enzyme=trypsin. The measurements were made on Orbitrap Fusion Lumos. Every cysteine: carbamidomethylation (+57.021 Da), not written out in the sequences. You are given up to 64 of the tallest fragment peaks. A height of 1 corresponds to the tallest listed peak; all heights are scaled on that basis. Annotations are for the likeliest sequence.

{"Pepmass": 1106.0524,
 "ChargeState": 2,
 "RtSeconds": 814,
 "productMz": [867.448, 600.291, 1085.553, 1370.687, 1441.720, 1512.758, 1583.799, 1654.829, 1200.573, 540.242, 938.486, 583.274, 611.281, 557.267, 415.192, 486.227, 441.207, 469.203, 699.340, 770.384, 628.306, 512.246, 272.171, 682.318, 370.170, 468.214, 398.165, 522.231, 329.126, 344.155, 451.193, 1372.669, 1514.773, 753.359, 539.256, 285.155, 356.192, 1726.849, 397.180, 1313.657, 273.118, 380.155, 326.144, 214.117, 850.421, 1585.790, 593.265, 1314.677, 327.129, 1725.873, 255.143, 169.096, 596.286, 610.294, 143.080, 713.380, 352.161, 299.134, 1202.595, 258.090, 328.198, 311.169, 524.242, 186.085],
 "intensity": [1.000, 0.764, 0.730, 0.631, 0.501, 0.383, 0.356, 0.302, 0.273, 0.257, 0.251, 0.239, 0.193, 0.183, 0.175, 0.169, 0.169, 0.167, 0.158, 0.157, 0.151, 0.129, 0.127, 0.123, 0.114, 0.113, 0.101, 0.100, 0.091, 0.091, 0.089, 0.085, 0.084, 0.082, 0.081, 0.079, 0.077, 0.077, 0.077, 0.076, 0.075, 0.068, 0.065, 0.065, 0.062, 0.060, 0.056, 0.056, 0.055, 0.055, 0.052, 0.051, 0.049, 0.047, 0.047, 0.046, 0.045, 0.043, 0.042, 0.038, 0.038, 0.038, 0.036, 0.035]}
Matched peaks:
867.448 → y8
600.291 → y5
1085.553 → y10
1370.687 → y13
1512.758 → y15
1583.799 → y16
1654.829 → y17
1200.573 → y11
540.242 → b7-NH3
938.486 → y9
611.281 → b8-NH3
557.267 → b7
415.192 → b5
486.227 → b6
469.203 → b6-NH3
699.340 → b9
770.384 → b10
628.306 → b8
272.171 → y2
682.318 → b9-NH3
468.214 → b6-H2O
398.165 → b5-NH3
329.126 → internal-PCA
344.155 → b4
753.359 → b10-NH3
539.256 → b7-H2O
285.155 → internal-AAAA
397.180 → b5-H2O
1313.657 → y12
273.118 → internal-ASN
326.144 → b4-H2O
214.117 → internal-AAA
850.421 → y8-NH3
327.129 → b4-NH3
1725.873 → y18
255.143 → y2-NH3
169.096 → internal-AP
596.286 → internal-PGLPCA
610.294 → b8-H2O
143.080 → b2
713.380 → y6
258.090 → internal-PC
186.085 → internal-NA
Potential peptides: {"AASNAAAAAAAGLDFAPGLPCAPR": "confident"}
Matched intensity: 79%
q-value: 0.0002
Precursor neutral mass: 2210.090 Da